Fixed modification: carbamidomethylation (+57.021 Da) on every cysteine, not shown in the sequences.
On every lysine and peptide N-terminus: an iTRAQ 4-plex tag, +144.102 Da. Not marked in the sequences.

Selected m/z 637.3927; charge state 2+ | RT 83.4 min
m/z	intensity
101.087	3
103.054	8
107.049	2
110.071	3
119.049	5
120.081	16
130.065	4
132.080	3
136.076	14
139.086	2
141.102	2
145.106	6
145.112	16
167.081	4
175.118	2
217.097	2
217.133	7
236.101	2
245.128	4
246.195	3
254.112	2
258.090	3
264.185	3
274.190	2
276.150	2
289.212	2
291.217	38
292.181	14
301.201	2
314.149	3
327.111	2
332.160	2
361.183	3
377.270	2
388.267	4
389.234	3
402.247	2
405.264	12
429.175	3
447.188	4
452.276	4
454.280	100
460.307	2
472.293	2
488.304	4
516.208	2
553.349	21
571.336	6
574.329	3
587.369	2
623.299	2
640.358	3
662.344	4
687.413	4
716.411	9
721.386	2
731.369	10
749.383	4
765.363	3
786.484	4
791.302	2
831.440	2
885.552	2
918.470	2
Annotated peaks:
* 175.118 = y1 +R
* 574.329 = y5
* 687.413 = y6 +L
* 786.484 = y7 +V
* 885.552 = y8 +V
* 276.150 = b1 +M
* 389.234 = b2 +L
* 488.304 = b3 +V
* 587.369 = b4 +V
* 460.307 = a3
Top hit: MLVVLLQGTR (high, 90%)
Molecular formula: C54[13C]3H104N15[15N]O14S | Calculated monoisotopic mass: 1272.7710 Da | Precursor error: -0.1 ppm | Bond coverage: 6 of 9 | Taxon: Homo sapiens | Precursor neutral mass: 1272.771 Da | Order not fixed by the main ion series: L6-T9

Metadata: Sample from Homo sapiens. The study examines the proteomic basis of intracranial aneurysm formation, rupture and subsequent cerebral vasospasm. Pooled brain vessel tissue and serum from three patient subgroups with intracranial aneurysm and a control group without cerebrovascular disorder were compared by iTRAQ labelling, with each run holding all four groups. Sample details: material: brain vessel tissue; groups in itraq mix: control and three intracranial aneurysm subgroups (pooled). Proteins were cut into peptides with trypsin. Which instrument and fragmentation? LTQ Orbitrap and HCD.